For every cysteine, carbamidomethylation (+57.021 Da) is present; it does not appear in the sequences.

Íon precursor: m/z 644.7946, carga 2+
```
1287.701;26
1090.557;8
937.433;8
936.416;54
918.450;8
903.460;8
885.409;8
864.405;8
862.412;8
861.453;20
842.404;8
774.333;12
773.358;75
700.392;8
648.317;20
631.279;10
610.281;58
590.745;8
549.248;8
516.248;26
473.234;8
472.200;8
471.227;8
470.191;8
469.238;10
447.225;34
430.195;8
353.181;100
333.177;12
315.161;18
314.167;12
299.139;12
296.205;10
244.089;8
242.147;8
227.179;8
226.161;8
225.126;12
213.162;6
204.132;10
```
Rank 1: (pyro)-QLQYYYNEGK (confidence 0.99)
Modified residues: cyclisation to pyroglutamate on the N-terminus | Backbone bonds with an ion: 7 of 9 | Protein: BPTI/Kunitz inhibitor domain-containing protein (GSONMT00025931001, A0A060WVB2) | Residues: 43-52 | Measured neutral mass: 1287.575 Da | Stretches of unproven order: Q1-L2, G9-K10
Annotated peaks:
204.13  y2
333.18  y3
447.23  y4
610.28  y5
773.36  y6
936.42  y7
225.13  b2
353.18  b3
516.25  b4
315.16  y3-H2O
430.20  y4-NH3

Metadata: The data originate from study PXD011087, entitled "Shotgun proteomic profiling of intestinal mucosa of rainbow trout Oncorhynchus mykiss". Sample from Oncorhynchus mykiss. Recorded for this sample: material: posterior intestinal mucosa; treatment: Yersinia ruckeri biotype 1 (CSF007-82) bath exposure; time: 3 days post exposure; extract: FASP tryptic digest. Protease for the digest: trypsin. Run on TripleTOF 5600.